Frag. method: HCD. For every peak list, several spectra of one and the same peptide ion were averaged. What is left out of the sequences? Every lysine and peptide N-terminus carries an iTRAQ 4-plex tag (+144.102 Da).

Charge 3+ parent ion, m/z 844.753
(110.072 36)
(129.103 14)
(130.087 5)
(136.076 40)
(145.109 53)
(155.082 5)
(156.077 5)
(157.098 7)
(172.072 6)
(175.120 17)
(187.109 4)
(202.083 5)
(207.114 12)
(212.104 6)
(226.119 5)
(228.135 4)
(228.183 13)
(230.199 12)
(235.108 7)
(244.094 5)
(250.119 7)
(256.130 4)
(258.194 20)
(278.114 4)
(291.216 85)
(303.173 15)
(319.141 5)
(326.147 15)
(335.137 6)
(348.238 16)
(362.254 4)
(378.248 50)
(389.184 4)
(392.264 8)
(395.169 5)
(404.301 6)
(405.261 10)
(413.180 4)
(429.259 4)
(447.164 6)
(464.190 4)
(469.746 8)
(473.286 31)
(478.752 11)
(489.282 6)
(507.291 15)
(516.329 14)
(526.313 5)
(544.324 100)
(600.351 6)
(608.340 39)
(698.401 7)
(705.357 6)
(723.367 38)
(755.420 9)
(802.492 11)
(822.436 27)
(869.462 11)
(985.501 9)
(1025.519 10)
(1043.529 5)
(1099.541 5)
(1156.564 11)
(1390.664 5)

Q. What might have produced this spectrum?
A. {"ITNAPGGNSSVSFGNYVDTESK": "99%"}

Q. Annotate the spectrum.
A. b4 544.324, y1 291.216, whole tag 145.109, y2 378.248, Y immonium 136.076, y4 608.340, y5 723.367, b3 473.286, y6 822.436, b1 258.194, y3 507.291, internal PGGN 326.147, a4 516.329, internal SF-28 207.114, a1 230.199, y9 1156.564, b8 869.462, b10-18 1025.519, y7 985.501, b7 755.420, b6 698.401, internal SF 235.108, internal NY-28 250.119, y5-18 705.357, internal GNY 335.137, internal PGG 212.104, internal GN 172.072, y3-18 489.282, internal PG 155.082, internal NS 202.083, y11 1390.664, b10 1043.529, internal APG 226.119, internal FGN 319.141, b4-18 526.313, y8 1099.541, internal NY 278.114, internal SV 187.109, internal PGGNS 413.180